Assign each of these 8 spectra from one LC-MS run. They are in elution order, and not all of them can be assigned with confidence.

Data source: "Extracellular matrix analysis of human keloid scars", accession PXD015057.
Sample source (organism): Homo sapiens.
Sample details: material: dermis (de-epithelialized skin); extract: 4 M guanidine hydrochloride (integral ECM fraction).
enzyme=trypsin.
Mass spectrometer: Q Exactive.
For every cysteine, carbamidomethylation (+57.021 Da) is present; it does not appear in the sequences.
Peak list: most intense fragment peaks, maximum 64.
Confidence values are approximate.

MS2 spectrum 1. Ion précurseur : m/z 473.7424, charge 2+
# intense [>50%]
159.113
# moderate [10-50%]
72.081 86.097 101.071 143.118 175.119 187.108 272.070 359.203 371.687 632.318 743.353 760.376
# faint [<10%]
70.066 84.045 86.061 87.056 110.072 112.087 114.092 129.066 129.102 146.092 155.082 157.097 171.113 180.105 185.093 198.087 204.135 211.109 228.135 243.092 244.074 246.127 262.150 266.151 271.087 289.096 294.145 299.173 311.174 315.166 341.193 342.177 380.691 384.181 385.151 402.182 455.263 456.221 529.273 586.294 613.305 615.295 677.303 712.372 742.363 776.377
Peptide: SVQCLPSR [very strong, 98%]
Precursor error: +0.0 ppm; Organism: Homo sapiens; Stretches of unproven order: S1-V2, C4-L5
Labelled peaks: 70.07 [Imm-P], 72.08 [Imm-V], 84.05 [Imm-Q-NH3], 86.10 [Imm-L/I], 101.07 [Imm-Q], 112.09 [Imm-R-NH3], 157.10 [int. PS-CO], 159.11 [a2], 175.12 [y1], 185.09 [int. PS], 187.11 [b2], 228.14 [y4-NH3++], 262.15 [y2], 289.10 [int. QC], 315.17 [b3], 341.19 [y3-H2O], 342.18 [y3-NH3], 359.20 [y3], 371.69 [y6-H2O++], 380.69 [y6++], 402.18 [int. QCL], 455.26 [y4-NH3], 615.30 [y5-NH3], 632.32 [y5], 742.36 [y6-H2O], 743.35 [y6-NH3], 760.38 [y6]

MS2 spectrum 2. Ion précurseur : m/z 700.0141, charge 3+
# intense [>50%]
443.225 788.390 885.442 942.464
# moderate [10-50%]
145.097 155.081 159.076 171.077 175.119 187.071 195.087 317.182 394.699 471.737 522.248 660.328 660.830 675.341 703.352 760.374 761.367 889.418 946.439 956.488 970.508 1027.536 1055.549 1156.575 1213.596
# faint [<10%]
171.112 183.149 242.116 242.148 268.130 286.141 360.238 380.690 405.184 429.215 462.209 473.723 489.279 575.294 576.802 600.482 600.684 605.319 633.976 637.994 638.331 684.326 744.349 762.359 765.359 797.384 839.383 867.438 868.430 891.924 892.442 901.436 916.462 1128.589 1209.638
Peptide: QQSSVTVSEPLAPNQEEVR [moderate, 80%]; or something else [very weak, 20%]
Labelled peaks: 175.12 [y1], 471.74 [y8++], 576.80 [y10++], 660.33 [y5], 942.46 [y8], 946.44 [b9], 1055.55 [y9], 1128.59 [a11], 1156.58 [b11]

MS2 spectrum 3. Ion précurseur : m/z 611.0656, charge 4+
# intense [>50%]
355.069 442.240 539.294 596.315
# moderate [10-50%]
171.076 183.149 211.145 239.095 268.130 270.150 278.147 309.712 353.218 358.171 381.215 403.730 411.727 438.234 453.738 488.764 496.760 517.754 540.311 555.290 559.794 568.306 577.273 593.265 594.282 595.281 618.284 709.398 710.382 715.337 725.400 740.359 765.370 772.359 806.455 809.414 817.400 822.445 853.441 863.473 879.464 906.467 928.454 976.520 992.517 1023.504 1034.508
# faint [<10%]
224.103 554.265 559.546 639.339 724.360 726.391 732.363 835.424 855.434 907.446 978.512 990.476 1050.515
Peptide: GARGPTGKPGPKGTSGGDGPPGPPGER [strong, 90%]
Precursor error: +5.1 ppm; Organism: Homo sapiens; Stretches of unproven order: G1-G4, P5-K8, K12-G22, P24-R27
Labelled peaks: 278.15 [y5++], 411.73 [b9++], 488.76 [b11++], 555.29 [y5], 594.28 [y6-H2O], 595.28 [y6-NH3], 724.36 [y16-H2O++], 725.40 [b8], 809.41 [b19-H2O++], 822.45 [b9], 879.46 [b10], 906.47 [b21-H2O++], 976.52 [b11], 992.52 [b23++], 1050.52 [y23++]

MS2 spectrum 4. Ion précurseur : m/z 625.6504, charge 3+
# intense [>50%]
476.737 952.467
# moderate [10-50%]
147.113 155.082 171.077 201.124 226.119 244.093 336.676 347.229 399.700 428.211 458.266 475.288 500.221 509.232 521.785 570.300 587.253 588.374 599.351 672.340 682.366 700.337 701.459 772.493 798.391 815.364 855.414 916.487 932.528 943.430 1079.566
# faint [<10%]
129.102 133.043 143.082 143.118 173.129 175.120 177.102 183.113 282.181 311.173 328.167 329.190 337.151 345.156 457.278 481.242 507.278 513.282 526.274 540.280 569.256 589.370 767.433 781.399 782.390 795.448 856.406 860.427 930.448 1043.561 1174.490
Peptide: GNRGDSIDQCALIQSIK [very strong, 99%]
Precursor error: -1.2 ppm; Organism: Homo sapiens; Stretches of unproven order: G1-D5, S15-I16
Labelled peaks: 129.10 [y1-H2O], 133.04 [Imm-C(cam)], 147.11 [y1], 345.16 [int. CAL], 347.23 [y3], 457.28 [y4-H2O], 458.27 [y4-NH3], 475.29 [y4], 500.22 [b5], 521.79 [y9-H2O++], 587.25 [b6], 588.37 [y5], 672.34 [a7], 700.34 [b7], 701.46 [y6], 772.49 [y7], 815.36 [b8], 856.41 [b16-NH3++], 932.53 [y8], 943.43 [b9], 1043.56 [y9-NH3], 1174.49 [b11]

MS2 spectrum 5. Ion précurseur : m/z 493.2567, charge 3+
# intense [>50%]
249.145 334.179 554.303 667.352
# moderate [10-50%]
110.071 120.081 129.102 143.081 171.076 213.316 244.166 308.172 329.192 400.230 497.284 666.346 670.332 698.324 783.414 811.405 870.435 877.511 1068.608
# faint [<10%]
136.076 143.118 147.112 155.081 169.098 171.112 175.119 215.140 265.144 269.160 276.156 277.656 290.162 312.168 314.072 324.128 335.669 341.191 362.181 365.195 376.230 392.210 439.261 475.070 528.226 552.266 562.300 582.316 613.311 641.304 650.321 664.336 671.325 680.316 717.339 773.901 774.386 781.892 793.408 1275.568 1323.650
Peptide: no peptide assigned

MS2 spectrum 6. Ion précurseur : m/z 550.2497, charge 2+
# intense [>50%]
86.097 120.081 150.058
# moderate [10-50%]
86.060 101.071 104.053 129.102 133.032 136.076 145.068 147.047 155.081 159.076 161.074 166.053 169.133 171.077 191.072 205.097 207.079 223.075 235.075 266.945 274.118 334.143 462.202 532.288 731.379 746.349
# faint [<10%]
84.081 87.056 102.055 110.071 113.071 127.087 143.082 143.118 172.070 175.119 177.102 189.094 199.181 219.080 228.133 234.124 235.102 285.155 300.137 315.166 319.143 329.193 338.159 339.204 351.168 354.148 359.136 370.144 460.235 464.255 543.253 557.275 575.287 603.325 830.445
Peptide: M(+15.99)SVQLGNFGM [very strong, 99%]
Precursor error: +0.9 ppm; Organism: Homo sapiens; Stretches of unproven order: M1-S2, G6-N7
Labelled peaks: 86.10 [Imm-L/I], 87.06 [Imm-N], 101.07 [Imm-Q], 104.05 [Imm-M], 120.08 [Imm-F], 150.06 [y1], 171.08 [b2-CH4SO], 172.07 [int. GN], 177.10 [int. FG-CO], 205.10 [int. FG], 207.08 [y2], 228.13 [int. VQ], 235.08 [b2], 285.16 [int. LGN], 315.17 [int. SVQ], 319.14 [int. GNF], 334.14 [b3], 354.15 [y3], 462.20 [b4], 557.28 [b5-H2O], 575.29 [b5], 746.35 [b7]

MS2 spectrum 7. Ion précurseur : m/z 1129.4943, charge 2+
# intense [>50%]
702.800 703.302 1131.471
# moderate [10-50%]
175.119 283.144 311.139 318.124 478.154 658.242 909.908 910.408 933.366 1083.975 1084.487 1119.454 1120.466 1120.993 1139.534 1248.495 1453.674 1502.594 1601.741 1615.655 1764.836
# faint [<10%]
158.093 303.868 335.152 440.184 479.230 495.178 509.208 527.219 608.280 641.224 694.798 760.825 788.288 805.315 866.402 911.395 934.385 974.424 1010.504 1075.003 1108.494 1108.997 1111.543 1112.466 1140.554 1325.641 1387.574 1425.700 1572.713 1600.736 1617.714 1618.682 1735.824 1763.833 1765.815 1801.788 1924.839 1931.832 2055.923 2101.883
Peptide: YFESVLDREWQFYCCR [very strong, 99%]
Precursor error: +0.9 ppm; Organism: Homo sapiens; Stretches of unproven order: Y1-F2, V5-D7
Labelled peaks: 158.09 [y1-NH3], 175.12 [y1], 283.14 [a2], 311.14 [b2], 318.12 [y2-NH3], 335.15 [y2], 440.18 [b3], 478.15 [y3-NH3], 495.18 [y3], 509.21 [b4-H2O], 527.22 [b4], 608.28 [b5-H2O], 641.22 [y4-NH3], 658.24 [y4], 702.80 [y9++], 703.30 [y9++ iso1], 788.29 [y5-NH3], 805.32 [y5], 866.40 [y12++], 909.91 [y13++], 910.41 [y13++ iso1], 933.37 [y6], 974.42 [y14++], 1010.50 [b8], 1111.54 [a9], 1119.45 [y7], 1120.47 [prec-H2O++], 1120.99 [prec-NH3++], 1139.53 [b9], 1248.50 [y8], 1325.64 [b10], 1387.57 [y9-NH3], 1453.67 [b11], 1502.59 [y10-NH3], 1600.74 [b12], 1601.74 [b12 iso1], 1615.66 [y11-NH3], 1735.82 [a13], 1763.83 [b13], 1764.84 [b13 iso1], 1801.79 [y13-NH3]

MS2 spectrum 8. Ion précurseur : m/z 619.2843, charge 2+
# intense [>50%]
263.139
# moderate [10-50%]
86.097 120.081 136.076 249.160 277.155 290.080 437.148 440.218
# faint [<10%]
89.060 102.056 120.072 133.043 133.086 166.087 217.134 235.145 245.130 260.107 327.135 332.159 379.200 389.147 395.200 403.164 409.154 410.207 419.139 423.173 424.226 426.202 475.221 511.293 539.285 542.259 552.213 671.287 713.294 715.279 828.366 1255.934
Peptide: LYYVCEFPF [very strong, 99%]
Precursor error: +1.2 ppm; Organism: Homo sapiens; Stretches of unproven order: L1-Y2, C5-E6
Labelled peaks: 86.10 [Imm-L/I], 102.06 [Imm-E], 120.08 [Imm-F], 133.04 [Imm-C(cam)], 136.08 [Imm-Y], 166.09 [y1], 245.13 [y2-H2O], 249.16 [a2], 260.11 [int. VC], 263.14 [y2], 277.16 [b2], 290.08 [int. CE], 327.14 [int. YY], 389.15 [int. VCE], 410.21 [y3], 419.14 [int. CEF-H2O], 423.17 [int. YVC], 426.20 [int. YYV], 437.15 [int. CEF], 440.22 [b3], 511.29 [a4], 539.29 [b4], 552.21 [int. YVCE], 828.37 [b6]